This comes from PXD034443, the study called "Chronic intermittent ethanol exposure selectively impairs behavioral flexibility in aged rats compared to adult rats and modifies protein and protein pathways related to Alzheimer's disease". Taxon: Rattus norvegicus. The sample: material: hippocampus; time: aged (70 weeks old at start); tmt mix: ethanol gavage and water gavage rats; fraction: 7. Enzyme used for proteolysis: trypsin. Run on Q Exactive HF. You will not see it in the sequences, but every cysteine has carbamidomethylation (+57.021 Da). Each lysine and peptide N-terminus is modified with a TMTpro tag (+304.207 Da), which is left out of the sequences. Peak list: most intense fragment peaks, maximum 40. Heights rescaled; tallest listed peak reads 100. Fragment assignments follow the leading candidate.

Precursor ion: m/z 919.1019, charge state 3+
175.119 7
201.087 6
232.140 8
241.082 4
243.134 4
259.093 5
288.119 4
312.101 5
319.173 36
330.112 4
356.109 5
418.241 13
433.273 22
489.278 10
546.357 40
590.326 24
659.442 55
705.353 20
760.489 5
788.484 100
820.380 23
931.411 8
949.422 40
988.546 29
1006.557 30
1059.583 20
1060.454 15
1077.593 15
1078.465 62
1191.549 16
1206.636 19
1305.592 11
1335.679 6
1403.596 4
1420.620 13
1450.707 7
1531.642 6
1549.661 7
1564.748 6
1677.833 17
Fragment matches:
y1: 175.119
y2: 232.140
y3: 319.173
y4: 418.241
y5: 489.278
y6: 590.326
y7: 705.353
y8: 820.380
y9: 949.422
y10: 1078.465
y11: 1191.549
y12: 1305.592
y13: 1420.620
y14: 1549.661
b1: 433.273
b2: 546.357
b3: 659.442
b4: 788.484
b6: 1006.557
b7: 1077.593
b8: 1206.636
b9: 1335.679
b10: 1450.707
b11: 1564.748
b12: 1677.833
y9-H2O: 931.411
y10-H2O: 1060.454
y13-NH3: 1403.596
y14-H2O: 1531.642
b6-H2O: 988.546
b7-H2O: 1059.583
a4: 760.489
internal AE: 201.087
internal EE-H2O: 241.082
internal LE: 243.134
internal EE: 259.093
internal SAE: 288.119
Leading candidate: QILEMSAEEDNLEEDDTAVSGR, probability 99%
Mods: only the fixed ones
Elemental formula: C106[13C]7H184N28[15N]2O47S
Theoretical neutral mass: 2754.2826 Da
Matched intensity: 98%
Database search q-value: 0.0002
Protein match: Protein bassoon (Bsn, O88778)
Protein positions: 842-863
Organism: Rattus norvegicus
Order not fixed by the main ion series: M5-S6